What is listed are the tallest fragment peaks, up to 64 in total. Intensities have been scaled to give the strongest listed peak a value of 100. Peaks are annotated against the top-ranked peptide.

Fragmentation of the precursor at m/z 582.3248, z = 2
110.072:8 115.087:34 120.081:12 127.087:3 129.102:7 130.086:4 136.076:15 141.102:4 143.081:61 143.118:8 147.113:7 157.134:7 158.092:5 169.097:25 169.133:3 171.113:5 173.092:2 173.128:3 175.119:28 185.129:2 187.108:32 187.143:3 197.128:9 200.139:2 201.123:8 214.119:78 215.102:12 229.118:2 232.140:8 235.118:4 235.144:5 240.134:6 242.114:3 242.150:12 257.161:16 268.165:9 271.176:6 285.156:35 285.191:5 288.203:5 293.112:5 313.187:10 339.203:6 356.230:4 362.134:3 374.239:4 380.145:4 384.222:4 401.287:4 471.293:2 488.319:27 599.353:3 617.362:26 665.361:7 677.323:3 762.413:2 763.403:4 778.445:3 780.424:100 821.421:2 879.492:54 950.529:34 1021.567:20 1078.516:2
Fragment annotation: 115.087 a(2)+, 136.076 immonium Y, 143.081 b(2)+, 143.118 internal AV-CO, 158.092 y(1)-NH3+, 171.113 internal AV, 173.128 internal SL-CO, 175.119 y(1)+, 201.123 internal SL, 214.119 b(3)+, 242.150 internal AAV, 257.161 a(4)+, 271.176 y(2)-NH3+, 285.156 b(4)+, 288.203 y(2)+, 293.112 internal YE, 313.187 internal AAAV, 356.230 a(5)+, 362.134 internal YES-H2O, 380.145 internal YES, 384.222 b(5)+, 401.287 y(3)+, 471.293 y(4)-NH3+, 488.319 y(4)+, 599.353 y(5)-H2O+, 617.362 y(5)+, 762.413 y(6)-H2O+, 763.403 y(6)-NH3+, 780.424 y(6)+, 879.492 y(7)+, 950.529 y(8)+, 1021.567 y(9)+
ID: AAAAVYESLLR (very high, 99%)
Mods: none
Elemental formula: C52H86N14O16
Error: +0.4 ppm
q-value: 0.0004
Residues whose order the peaks leave open: none

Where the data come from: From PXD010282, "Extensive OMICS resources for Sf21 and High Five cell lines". The study covers Spodoptera frugiperda and Trichoplusia ni. Sample conditions: strain: Sf21; material: cells; extract: tryptic peptides, high pH reversed-phase prefractionated; method: MaxQuant Andromeda peak list, HCD FTMS. The proteins underwent trypsin digestion. Peaks come from MaxQuant's processed lists, in which most multiply charged fragments are given as 1+.